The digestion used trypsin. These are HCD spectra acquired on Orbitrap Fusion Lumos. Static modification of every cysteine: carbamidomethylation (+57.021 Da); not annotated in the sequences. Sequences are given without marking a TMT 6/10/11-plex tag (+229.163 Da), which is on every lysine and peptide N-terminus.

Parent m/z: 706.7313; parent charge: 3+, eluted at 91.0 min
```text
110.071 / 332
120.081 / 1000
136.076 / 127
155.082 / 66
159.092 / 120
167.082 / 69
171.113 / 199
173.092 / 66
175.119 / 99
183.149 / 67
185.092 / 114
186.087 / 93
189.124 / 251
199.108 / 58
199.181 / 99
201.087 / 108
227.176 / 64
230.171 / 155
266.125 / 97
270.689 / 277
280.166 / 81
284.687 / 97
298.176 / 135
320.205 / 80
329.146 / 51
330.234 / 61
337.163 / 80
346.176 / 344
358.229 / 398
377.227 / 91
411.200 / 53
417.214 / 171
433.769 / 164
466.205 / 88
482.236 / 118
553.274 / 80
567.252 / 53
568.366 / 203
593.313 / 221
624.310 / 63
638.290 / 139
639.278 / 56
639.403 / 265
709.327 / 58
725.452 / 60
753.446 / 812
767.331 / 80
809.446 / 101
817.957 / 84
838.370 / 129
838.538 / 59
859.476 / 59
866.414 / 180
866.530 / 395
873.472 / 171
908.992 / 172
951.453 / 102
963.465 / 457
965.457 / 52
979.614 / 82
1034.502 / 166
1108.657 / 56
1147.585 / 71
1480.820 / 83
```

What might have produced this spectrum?
QPIANLLEATAEHQALLG
Assignment confidence: 0.99

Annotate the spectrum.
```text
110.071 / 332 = imm. H
120.081 / 1000 = n/a
136.076 / 127 = n/a
155.082 / 66 = n/a
159.092 / 120 = n/a
167.082 / 69 = n/a
171.113 / 199 = y2-H2O
173.092 / 66 = n/a
175.119 / 99 = n/a
183.149 / 67 = n/a
185.092 / 114 = n/a
186.087 / 93 = n/a
189.124 / 251 = y2
199.108 / 58 = n/a
199.181 / 99 = n/a
201.087 / 108 = n/a
227.176 / 64 = n/a
230.171 / 155 = cleaved tag
266.125 / 97 = n/a
270.689 / 277 = n/a
280.166 / 81 = n/a
284.687 / 97 = n/a
298.176 / 135 = n/a
320.205 / 80 = n/a
329.146 / 51 = n/a
330.234 / 61 = a1
337.163 / 80 = HQA internal
346.176 / 344 = n/a
358.229 / 398 = b1
377.227 / 91 = n/a
411.200 / 53 = n/a
417.214 / 171 = n/a
433.769 / 164 = n/a
466.205 / 88 = AEHQ internal
482.236 / 118 = n/a
553.274 / 80 = n/a
567.252 / 53 = n/a
568.366 / 203 = b3
593.313 / 221 = n/a
624.310 / 63 = n/a
638.290 / 139 = n/a
639.278 / 56 = n/a
639.403 / 265 = b4
709.327 / 58 = n/a
725.452 / 60 = a5
753.446 / 812 = b5
767.331 / 80 = n/a
809.446 / 101 = b13++
817.957 / 84 = n/a
838.370 / 129 = n/a
838.538 / 59 = a6
859.476 / 59 = n/a
866.414 / 180 = n/a
866.530 / 395 = b6
873.472 / 171 = b14++
908.992 / 172 = b15++
951.453 / 102 = n/a
963.465 / 457 = n/a
965.457 / 52 = n/a
979.614 / 82 = b7
1034.502 / 166 = n/a
1108.657 / 56 = b8
1147.585 / 71 = n/a
1480.820 / 83 = b12
```